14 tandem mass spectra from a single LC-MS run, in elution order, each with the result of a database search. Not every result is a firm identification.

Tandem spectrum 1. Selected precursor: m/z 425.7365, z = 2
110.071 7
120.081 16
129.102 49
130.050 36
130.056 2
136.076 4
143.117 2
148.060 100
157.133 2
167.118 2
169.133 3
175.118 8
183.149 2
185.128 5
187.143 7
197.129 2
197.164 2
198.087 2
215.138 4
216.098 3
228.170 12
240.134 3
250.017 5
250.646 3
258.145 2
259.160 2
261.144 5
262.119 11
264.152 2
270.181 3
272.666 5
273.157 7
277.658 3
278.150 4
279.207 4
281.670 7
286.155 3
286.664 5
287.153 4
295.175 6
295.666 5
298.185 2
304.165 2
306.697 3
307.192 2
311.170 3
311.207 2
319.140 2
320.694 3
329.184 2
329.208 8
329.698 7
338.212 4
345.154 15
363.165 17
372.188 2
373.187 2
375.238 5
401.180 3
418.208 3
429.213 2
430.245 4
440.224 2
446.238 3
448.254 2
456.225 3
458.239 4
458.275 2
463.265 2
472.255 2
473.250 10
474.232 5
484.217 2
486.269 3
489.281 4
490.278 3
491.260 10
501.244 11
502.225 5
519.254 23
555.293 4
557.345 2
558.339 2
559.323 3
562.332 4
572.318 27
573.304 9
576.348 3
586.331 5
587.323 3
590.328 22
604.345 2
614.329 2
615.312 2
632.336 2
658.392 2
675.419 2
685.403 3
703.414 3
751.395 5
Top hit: VKFNTIE (secure, 98%)
Modifications: none | Precursor neutral mass: 849.458 Da
Peak assignments: 148.060 is y1, 261.144 is y2, 751.395 is y6, 228.170 is b2, 375.238 is b3, 489.281 is b4, 590.328 is b5, 295.666 is b5^2+, 703.414 is b6, 130.050 is y1-18, 472.255 is b4-17, 572.318 is b5-18, 573.304 is b5-17, 286.664 is b5-18^2+, 287.153 is b5-17^2+, 685.403 is b6-18, 562.332 is a5, 675.419 is a6, 187.143 is int(TI-28), 197.129 is int(TI-18), 198.087 is int(NT-18), 215.138 is int(TI), 216.098 is int(NT), 262.119 is int(FN), 311.170 is int(NTI-18), 329.184 is int(NTI), 345.154 is int(FNT-18), 363.165 is int(FNT), 491.260 is int(KFNT), 120.081 is Imm-F

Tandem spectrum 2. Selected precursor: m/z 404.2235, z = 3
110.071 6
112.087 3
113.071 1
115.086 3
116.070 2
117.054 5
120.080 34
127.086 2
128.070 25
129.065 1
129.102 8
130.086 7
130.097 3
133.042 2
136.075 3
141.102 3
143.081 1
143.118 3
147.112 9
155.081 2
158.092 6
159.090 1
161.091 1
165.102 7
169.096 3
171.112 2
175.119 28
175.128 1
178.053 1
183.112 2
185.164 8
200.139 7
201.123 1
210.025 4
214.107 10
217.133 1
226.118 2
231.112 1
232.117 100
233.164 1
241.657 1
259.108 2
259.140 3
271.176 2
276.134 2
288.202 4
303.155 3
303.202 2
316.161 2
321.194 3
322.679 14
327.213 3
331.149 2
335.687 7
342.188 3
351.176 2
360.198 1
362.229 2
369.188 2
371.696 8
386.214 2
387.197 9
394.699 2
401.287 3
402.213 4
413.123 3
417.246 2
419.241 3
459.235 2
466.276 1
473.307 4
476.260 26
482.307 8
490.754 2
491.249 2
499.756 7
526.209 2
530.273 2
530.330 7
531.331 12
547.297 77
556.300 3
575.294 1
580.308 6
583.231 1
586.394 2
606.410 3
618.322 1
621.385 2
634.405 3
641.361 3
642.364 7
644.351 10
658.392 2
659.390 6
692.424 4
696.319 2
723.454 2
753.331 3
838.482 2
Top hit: VIC[Carbamidomethyl]DHLGLGVK (secure, 99%)
Modifications: carbamidomethylation on C3 | Precursor neutral mass: 1209.649 Da
Peak assignments: 147.112 is y1, 303.202 is y3, 473.307 is y5, 586.394 is y6, 723.454 is y7, 362.229 is y7^2+, 838.482 is y8, 499.756 is y9^2+, 556.300 is y10^2+, 129.102 is y1-18, 130.086 is y1-17, 490.754 is y9-18^2+, 491.249 is y9-17^2+, 547.297 is y10-18^2+, 185.164 is a2, 413.123 is int(C[Carbamidomethyl]DH), 526.209 is int(IC[Carbamidomethyl]DH), 110.071 is Imm-H, 133.042 is Imm-C(cam)

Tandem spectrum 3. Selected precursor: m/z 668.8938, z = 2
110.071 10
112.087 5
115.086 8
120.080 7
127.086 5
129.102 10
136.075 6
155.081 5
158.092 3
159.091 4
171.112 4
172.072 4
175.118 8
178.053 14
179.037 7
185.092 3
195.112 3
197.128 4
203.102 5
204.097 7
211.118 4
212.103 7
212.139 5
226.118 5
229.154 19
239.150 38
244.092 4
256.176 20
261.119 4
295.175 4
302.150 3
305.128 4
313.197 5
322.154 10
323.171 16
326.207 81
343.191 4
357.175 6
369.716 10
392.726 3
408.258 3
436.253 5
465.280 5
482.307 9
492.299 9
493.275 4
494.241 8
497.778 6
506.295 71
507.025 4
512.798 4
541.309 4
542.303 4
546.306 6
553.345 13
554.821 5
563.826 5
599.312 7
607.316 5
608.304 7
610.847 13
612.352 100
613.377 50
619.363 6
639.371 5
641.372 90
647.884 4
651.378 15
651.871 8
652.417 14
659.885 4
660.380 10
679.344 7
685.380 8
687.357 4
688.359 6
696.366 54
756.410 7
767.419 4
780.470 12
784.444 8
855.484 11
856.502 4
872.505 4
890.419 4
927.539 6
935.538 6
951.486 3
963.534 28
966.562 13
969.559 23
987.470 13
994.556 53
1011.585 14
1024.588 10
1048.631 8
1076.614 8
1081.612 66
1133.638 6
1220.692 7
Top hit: VRGPFQVARPPL (uncertain, 50%) or VRGPFQVARPPI (uncertain, 50%)
Precursor neutral mass: 1335.773 Da
Peak assignments, assuming the first: 229.154 is y2, 326.207 is y3, 482.307 is y4, 553.345 is y5, 652.417 is y6, 780.470 is y7, 927.539 is y8, 1024.588 is y9, 512.798 is y9^2+, 1081.612 is y10, 541.309 is y10^2+, 619.363 is y11^2+, 256.176 is b2, 313.197 is b3, 685.380 is b6, 343.191 is b6^2+, 784.444 is b7, 392.726 is b7^2+, 855.484 is b8, 1011.585 is b9, 506.295 is b9^2+, 554.821 is b10^2+, 465.280 is y4-17, 1220.692 is y11-17, 610.847 is y11-17^2+, 239.150 is b2-17, 767.419 is b7-17, 994.556 is b9-17, 497.778 is b9-17^2+, 546.306 is b10-17^2+, 659.885 is precursor-18^2+, 660.380 is precursor-17^2+, 127.086 is int(GP-28), 155.081 is int(GP), 171.112 is int(VA), 195.112 is int(PP), 302.150 is int(GPF), 112.087 is Imm-R-17, 120.080 is Imm-F

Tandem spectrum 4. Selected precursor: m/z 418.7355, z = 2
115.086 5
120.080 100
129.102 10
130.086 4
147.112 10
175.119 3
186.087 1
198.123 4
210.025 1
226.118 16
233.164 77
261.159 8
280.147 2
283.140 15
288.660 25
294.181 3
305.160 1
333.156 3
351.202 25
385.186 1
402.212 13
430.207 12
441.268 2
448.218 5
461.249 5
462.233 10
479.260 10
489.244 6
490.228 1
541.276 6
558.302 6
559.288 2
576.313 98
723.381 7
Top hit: LFPQGFK (secure, 99%)
Modifications: none | Precursor neutral mass: 835.456 Da
Peak assignments: 147.112 is y1, 294.181 is y2, 351.202 is y3, 479.260 is y4, 576.313 is y5, 288.660 is y5^2+, 723.381 is y6, 261.159 is b2, 129.102 is y1-18, 130.086 is y1-17, 461.249 is y4-18, 462.233 is y4-17, 559.288 is y5-17, 280.147 is y5-17^2+, 233.164 is a2, 186.087 is int(QG), 198.123 is int(PQ-28), 226.118 is int(PQ), 283.140 is int(PQG), 333.156 is int(QGF), 430.207 is int(FPQG), 120.080 is Imm-F

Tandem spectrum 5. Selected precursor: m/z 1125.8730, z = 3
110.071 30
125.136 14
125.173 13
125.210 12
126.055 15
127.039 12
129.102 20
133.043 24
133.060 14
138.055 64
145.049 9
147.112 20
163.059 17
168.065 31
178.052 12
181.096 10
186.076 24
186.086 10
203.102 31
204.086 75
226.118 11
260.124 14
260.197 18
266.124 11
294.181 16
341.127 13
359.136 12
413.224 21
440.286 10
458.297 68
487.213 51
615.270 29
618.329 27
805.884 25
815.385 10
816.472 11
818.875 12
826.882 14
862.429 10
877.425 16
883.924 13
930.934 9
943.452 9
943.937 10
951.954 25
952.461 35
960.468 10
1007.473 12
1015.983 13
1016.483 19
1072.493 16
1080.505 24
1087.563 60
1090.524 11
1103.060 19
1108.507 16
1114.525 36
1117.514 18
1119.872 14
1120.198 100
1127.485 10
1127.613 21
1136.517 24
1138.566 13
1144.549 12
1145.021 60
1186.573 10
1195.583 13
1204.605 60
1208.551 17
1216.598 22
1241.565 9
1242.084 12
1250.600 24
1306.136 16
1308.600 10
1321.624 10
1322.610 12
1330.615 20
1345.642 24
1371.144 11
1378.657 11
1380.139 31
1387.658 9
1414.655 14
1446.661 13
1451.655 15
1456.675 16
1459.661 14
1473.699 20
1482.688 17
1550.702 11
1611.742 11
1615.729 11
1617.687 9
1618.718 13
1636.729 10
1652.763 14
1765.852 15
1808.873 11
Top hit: QQRPPLLQQC[Carbamidomethyl]C[Carbamidomethyl]NELHQEEPLC[Carbamidomethyl]VC[Carbamidomethyl]PTLK (probable, 90%)
Modifications: carbamidomethylation on C10, carbamidomethylation on C11, carbamidomethylation on C21 and carbamidomethylation on C23 | Precursor neutral mass: 3374.597 Da
Peak assignments: 147.112 is y1, 260.197 is y2, 458.297 is y4, 618.329 is y5, 877.425 is y7, 1087.563 is y9, 1216.598 is y10, 1345.642 is y11, 1473.699 is y12, 805.884 is y13^2+, 862.429 is y14^2+, 413.224 is b3, 1652.763 is b13, 826.882 is b13^2+, 1765.852 is b14, 951.954 is b15^2+, 1015.983 is b16^2+, 1080.505 is b17^2+, 1145.021 is b18^2+, 1459.661 is b23^2+, 129.102 is y1-18, 440.286 is y4-18, 1456.675 is y12-17, 816.472 is b7-17, 1007.473 is b16-17^2+, 1136.517 is b18-17^2+, 1119.872 is precursor-18^3+, 1120.198 is precursor-17^3+, 341.127 is int(C[Carbamidomethyl]PT-18), 359.136 is int(C[Carbamidomethyl]PT), 110.071 is Imm-H, 133.043 is Imm-C(cam), 952.461 is b15^2+ isotope, 1016.483 is b16^2+ isotope

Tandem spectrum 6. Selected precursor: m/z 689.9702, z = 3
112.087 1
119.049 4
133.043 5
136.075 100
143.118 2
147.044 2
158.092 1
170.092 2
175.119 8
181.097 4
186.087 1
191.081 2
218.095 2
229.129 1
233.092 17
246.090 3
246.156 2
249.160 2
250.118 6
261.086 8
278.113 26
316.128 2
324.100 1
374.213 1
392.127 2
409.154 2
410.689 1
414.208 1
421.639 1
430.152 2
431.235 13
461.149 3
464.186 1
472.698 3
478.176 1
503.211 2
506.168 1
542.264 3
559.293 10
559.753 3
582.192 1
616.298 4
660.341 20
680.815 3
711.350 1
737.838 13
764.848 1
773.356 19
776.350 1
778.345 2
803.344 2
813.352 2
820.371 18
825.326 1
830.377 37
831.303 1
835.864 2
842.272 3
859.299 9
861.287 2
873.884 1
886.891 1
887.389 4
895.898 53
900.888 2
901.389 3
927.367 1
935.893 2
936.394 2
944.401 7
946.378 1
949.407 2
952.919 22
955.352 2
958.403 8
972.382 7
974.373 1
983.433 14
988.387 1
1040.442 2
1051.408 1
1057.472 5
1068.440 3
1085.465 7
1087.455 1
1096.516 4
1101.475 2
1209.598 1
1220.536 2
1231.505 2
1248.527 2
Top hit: YNMNANEILYC[Carbamidomethyl]TQGQAR with a sodium ion in place of a proton (+21.982 Da); the site is not settled (probable, 90%)
Precursor neutral mass: 2066.889 Da
Peak assignments: 175.119 is y1, 246.156 is y2, 374.213 is y3, 431.235 is y4, 559.293 is y5, 660.341 is y6, 820.371 is y7, 410.689 is y7^2+, 983.433 is y8, 1096.516 is y9, 1209.598 is y10, 680.815 is y11^2+, 737.838 is y12^2+, 773.356 is y13^2+, 830.377 is y14^2+, 895.898 is y15^2+, 952.919 is y16^2+, 278.113 is b2, 409.154 is b3, 859.299 is b7, 972.382 is b8, 1085.465 is b9, 1248.527 is b10, 158.092 is y1-17, 229.129 is y2-17, 414.208 is y4-17, 542.264 is y5-17, 803.344 is y7-17, 764.848 is y13-17^2+, 886.891 is y15-18^2+, 887.389 is y15-17^2+, 944.401 is y16-17^2+, 261.086 is b2-17, 392.127 is b3-17, 506.168 is b4-17, 842.272 is b7-17, 955.352 is b8-17, 1068.440 is b9-17, 1231.505 is b10-17, 250.118 is a2, 831.303 is a7, 1057.472 is a9, 1220.536 is a10, 186.087 is int(NA), 218.095 is int(NM-28), 246.090 is int(NM), 324.100 is int(YC[Carbamidomethyl]), 112.087 is Imm-R-17, 133.043 is Imm-C(cam), 136.075 is Imm-Y

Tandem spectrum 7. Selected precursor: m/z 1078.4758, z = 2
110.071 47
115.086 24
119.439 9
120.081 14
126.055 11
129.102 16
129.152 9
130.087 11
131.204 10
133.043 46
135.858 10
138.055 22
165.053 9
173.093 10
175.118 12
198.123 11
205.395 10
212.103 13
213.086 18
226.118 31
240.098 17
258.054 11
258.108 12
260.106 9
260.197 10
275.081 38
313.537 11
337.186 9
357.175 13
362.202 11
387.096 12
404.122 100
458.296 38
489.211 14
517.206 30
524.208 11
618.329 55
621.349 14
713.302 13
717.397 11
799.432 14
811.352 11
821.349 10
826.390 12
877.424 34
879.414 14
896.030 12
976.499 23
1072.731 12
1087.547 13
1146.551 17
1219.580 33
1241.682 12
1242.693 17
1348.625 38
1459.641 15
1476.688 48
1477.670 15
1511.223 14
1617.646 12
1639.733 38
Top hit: C[Carbamidomethyl]NELYQEDQVC[Carbamidomethyl]VC[Carbamidomethyl]PTLK (secure, 99%)
Modifications: carbamidomethylation on C1, carbamidomethylation on C11 and carbamidomethylation on C13 | Precursor neutral mass: 2154.937 Da
Peak assignments: 260.197 is y2, 458.296 is y4, 618.329 is y5, 717.397 is y6, 877.424 is y7, 976.499 is y8, 1219.580 is y10, 1348.625 is y11, 1476.688 is y12, 1639.733 is y13, 275.081 is b2, 404.122 is b3, 517.206 is b4, 129.102 is y1-18, 130.087 is y1-17, 1459.641 is y12-17, 258.054 is b2-17, 387.096 is b3-17, 133.043 is a1, 489.211 is a4, 240.098 is int(QE-18), 258.108 is int(QE), 260.106 is int(VC[Carbamidomethyl]), 357.175 is int(NEL)

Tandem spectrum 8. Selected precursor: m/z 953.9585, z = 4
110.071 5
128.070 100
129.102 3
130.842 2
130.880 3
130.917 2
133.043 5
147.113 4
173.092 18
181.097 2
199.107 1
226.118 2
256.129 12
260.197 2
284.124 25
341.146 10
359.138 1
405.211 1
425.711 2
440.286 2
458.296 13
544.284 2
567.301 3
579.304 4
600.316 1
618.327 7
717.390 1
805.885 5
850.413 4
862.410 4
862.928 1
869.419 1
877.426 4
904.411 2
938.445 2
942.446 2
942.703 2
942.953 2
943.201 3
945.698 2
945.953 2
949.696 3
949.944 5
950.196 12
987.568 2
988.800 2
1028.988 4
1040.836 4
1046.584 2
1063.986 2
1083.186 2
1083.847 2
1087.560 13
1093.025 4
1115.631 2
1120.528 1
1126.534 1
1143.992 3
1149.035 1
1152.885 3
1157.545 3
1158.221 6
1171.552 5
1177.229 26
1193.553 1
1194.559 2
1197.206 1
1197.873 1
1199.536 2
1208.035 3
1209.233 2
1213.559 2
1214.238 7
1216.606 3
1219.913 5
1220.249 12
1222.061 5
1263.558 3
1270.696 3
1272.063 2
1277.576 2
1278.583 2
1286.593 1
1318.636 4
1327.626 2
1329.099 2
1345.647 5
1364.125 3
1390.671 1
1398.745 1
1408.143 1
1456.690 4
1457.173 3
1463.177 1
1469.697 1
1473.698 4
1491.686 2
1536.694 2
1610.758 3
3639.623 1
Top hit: PQS[Formyl]PQQRPPLLQQC[Carbamidomethyl]C[Carbamidomethyl]NELHQEEPLC[Carbamidomethyl]VC[Carbamidomethyl]PTLK (uncertain, 50%) or [Formyl]-PQSPQQRPPLLQQC[Carbamidomethyl]C[Carbamidomethyl]NELHQEEPLC[Carbamidomethyl]VC[Carbamidomethyl]PTLK (uncertain, 40%)
Precursor neutral mass: 3811.805 Da
Peak assignments, assuming the first: 147.113 is y1, 260.197 is y2, 458.296 is y4, 618.327 is y5, 717.390 is y6, 877.426 is y7, 1087.560 is y9, 544.284 is y9^2+, 1216.606 is y10, 1345.647 is y11, 1473.698 is y12, 1610.758 is y13, 805.885 is y13^2+, 1063.986 is y17^2+, 1143.992 is y18^2+, 1208.035 is y19^2+, 1272.063 is y20^2+, 1083.186 is y26^3+, 1158.221 is y28^3+, 226.118 is b2, 341.146 is b3, 850.413 is b7, 425.711 is b7^2+, 579.304 is b10^2+, 1270.696 is b11, 1398.745 is b12, 129.102 is y1-18, 440.286 is y4-18, 600.316 is y5-18, 1327.626 is y11-18, 1456.690 is y12-17, 949.696 is precursor-17^4+, 359.138 is int(C[Carbamidomethyl]PT), 110.071 is Imm-H, 133.043 is Imm-C(cam), 949.944 is precursor-17^4+ isotope, 950.196 is precursor-17^4+ 2nd isotope

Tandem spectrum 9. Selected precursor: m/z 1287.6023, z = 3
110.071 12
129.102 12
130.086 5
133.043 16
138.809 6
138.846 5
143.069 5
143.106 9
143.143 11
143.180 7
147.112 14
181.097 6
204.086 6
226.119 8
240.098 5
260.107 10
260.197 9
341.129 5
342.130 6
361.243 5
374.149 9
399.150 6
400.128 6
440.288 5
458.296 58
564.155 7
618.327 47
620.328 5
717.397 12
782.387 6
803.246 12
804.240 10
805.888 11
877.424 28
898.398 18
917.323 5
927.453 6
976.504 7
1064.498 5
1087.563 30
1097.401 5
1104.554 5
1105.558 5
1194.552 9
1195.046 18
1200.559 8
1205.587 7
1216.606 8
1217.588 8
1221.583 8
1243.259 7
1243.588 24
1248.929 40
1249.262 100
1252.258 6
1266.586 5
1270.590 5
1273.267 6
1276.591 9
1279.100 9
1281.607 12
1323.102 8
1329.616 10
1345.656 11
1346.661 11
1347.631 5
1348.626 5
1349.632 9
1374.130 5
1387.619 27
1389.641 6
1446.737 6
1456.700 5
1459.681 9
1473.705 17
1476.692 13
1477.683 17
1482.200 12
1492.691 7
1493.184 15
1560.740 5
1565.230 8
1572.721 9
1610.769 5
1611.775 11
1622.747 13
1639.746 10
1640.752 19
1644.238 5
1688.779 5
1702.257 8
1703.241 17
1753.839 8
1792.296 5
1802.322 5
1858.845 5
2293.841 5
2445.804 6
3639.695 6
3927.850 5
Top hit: no reliable match
Precursor neutral mass: 3859.785 Da

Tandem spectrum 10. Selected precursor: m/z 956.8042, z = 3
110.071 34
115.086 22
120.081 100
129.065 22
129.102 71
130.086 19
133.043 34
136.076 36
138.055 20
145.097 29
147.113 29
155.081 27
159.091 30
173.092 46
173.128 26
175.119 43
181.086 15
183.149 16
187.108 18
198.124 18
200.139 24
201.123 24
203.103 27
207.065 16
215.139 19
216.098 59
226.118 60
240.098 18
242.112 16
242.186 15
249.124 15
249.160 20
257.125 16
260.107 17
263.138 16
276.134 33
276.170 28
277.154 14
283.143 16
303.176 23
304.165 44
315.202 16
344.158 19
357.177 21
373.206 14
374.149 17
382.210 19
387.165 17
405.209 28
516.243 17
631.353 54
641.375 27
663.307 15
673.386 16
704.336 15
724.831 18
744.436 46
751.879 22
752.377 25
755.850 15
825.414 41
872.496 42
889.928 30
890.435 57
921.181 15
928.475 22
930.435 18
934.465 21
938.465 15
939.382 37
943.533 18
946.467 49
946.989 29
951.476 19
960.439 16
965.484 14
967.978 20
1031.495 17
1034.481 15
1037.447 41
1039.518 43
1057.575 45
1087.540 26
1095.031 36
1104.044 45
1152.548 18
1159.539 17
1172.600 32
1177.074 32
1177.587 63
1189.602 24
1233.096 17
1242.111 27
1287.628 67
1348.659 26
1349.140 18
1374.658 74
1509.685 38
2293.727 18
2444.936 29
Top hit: ATSQQFQWIEFKSN[Deamidated]DNAQINTLAGR (secure, 99%)
Modifications: deamidation on N14 | Precursor neutral mass: 2867.391 Da
Peak assignments: 175.119 is y1, 303.176 is y3, 631.353 is y6, 744.436 is y7, 872.496 is y8, 943.533 is y9, 1057.575 is y10, 1172.600 is y11, 1287.628 is y12, 1374.658 is y13, 751.879 is y14^2+, 825.414 is y15^2+, 889.928 is y16^2+, 946.467 is y17^2+, 1039.518 is y18^2+, 1177.074 is y20^2+, 1348.659 is y23^2+, 173.092 is b2, 516.243 is b5, 663.307 is b6, 1095.031 is y19-17^2+, 155.081 is b2-18, 242.112 is b3-18, 145.097 is a2, 344.158 is int(SQQ), 120.081 is Imm-F, 159.091 is Imm-W, 752.377 is y14^2+ isotope, 890.435 is y16^2+ isotope

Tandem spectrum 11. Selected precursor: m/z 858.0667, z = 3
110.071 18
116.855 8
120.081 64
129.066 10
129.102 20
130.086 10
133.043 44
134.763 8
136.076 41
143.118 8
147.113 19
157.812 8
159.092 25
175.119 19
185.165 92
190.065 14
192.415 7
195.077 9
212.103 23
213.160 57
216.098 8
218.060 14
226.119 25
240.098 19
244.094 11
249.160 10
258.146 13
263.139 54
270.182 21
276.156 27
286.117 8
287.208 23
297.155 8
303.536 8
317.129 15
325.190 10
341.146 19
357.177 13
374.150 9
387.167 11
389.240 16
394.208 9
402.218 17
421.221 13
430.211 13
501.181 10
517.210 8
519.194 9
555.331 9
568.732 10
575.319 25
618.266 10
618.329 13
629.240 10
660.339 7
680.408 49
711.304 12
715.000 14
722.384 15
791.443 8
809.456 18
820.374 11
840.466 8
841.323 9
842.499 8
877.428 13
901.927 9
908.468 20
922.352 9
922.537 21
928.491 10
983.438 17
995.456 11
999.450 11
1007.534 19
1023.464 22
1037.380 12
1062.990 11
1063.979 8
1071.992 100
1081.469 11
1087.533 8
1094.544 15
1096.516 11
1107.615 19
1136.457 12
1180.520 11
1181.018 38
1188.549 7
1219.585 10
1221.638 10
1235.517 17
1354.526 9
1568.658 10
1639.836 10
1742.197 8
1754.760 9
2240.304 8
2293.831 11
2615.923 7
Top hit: unidentified
Precursor neutral mass: 2571.178 Da

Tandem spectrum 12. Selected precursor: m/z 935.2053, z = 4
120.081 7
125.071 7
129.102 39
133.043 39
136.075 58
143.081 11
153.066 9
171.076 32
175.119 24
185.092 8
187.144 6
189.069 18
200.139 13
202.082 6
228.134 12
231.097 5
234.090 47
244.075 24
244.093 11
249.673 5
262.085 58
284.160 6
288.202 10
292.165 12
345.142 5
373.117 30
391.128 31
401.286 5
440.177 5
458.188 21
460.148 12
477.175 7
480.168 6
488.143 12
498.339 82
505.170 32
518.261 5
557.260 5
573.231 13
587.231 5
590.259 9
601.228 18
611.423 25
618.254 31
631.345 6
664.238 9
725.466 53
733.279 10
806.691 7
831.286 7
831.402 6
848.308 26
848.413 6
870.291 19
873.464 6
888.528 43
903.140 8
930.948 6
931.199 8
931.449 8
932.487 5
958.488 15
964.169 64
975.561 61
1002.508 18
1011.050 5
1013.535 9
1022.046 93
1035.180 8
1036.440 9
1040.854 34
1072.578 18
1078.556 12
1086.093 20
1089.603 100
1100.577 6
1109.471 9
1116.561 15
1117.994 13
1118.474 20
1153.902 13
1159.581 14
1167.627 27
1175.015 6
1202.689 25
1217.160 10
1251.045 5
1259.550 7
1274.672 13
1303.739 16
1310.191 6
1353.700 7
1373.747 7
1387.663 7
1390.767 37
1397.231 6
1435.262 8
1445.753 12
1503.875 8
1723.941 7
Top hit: no peptide assigned
Precursor neutral mass: 3736.792 Da

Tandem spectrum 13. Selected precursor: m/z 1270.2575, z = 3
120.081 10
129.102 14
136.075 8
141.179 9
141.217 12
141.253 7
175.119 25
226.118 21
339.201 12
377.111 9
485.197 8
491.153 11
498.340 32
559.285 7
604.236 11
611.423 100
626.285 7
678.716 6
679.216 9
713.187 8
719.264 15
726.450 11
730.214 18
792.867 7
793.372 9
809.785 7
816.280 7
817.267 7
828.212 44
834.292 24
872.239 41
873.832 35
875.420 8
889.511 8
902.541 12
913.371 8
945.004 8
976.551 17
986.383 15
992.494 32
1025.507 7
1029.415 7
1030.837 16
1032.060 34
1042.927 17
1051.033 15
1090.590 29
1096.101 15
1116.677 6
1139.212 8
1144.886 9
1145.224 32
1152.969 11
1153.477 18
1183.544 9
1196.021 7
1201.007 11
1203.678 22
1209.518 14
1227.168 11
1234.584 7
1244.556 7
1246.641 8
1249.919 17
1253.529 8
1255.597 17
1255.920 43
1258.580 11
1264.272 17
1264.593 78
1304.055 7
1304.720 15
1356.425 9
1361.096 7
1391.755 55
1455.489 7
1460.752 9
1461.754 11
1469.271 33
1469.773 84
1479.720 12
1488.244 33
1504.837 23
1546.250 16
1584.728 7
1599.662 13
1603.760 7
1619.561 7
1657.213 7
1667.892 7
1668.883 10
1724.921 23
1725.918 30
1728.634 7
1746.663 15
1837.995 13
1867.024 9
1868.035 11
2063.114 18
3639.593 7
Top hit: C[Carbamidomethyl]TDNLDDPSNADVYKPQLGYISTLNSYDLPILR plus a calcium ion in place of two protons (+37.947 Da), site not determined (probable, 90%)
Precursor neutral mass: 3807.751 Da
Peak assignments: 175.119 is y1, 498.340 is y4, 611.423 is y5, 726.450 is y6, 889.511 is y7, 976.551 is y8, 1090.590 is y9, 1203.678 is y10, 1304.720 is y11, 1391.755 is y12, 1504.837 is y13, 1667.892 is y14, 1724.921 is y15, 1837.995 is y16, 2063.114 is y18, 1032.060 is y18^2+, 1096.101 is y19^2+, 1227.168 is y21^2+, 1469.271 is y26^2+, 1144.886 is y30^3+, 377.111 is b3, 491.153 is b4, 604.236 is b5, 719.264 is b6, 872.239 is b7, 1356.425 is b12, 1455.489 is b13, 1746.663 is b15, 873.832 is b15^2+, 986.383 is b17^2+, 1042.927 is b18^2+, 1152.969 is b20^2+, 1209.518 is b21^2+, 1599.662 is b28^2+, 1460.752 is y26-17^2+, 1728.634 is b15-18, 1201.007 is b21-17^2+, 1264.272 is precursor-18^3+, 1264.593 is precursor-17^3+, 226.118 is int(PQ), 339.201 is int(PQL), 485.197 is int(PSNAD), 559.285 is int(PQLGY), 136.075 is Imm-Y, 1145.224 is y30^3+ isotope, 1153.477 is b20^2+ isotope, 1469.773 is y26^2+ isotope, 1668.883 is y14 isotope, 1725.918 is y15 isotope

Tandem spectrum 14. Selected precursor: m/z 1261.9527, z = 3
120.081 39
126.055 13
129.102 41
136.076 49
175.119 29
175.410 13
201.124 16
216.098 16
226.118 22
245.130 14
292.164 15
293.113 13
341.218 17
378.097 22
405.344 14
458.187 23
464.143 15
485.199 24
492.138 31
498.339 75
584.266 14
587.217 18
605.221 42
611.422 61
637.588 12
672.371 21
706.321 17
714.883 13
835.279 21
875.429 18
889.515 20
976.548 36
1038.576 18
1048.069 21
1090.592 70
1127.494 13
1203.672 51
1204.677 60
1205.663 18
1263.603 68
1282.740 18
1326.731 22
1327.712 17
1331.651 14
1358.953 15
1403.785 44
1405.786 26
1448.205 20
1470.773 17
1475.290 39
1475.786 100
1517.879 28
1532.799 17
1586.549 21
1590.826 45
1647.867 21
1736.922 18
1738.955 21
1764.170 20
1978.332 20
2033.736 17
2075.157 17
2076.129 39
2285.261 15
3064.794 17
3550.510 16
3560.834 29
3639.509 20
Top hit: C[Carbamidomethyl]TDN[Deamidated]LDDPSNADVYKPQLGYISILNSYDLPILR (uncertain, 60%)
Precursor neutral mass: 3782.836 Da
Peak assignments: 175.119 is y1, 498.339 is y4, 611.422 is y5, 889.515 is y7, 976.548 is y8, 1090.592 is y9, 1203.672 is y10, 1403.785 is y12, 2075.157 is y18, 1475.290 is y26^2+, 1532.799 is y27^2+, 492.138 is b4, 605.221 is b5, 835.279 is b7, 587.217 is b5-18, 464.143 is a4, 341.218 is int(ILN), 485.199 is int(PSNAD), 584.266 is int(PSNADV), 672.371 is int(PQLGYI), 136.076 is Imm-Y, 1204.677 is y10 isotope, 1475.786 is y26^2+ isotope

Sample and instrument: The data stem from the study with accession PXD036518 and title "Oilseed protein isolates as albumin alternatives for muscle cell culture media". Experimental condition: organism: Brassica napus; material: rapeseed protein isolate; extract: alkaline extraction, acid precipitation, soluble at pH 7.2, ultrafiltration 3 kDa. Protease: trypsin. Fragmentation: HCD; instrument: Orbitrap Exploris 480.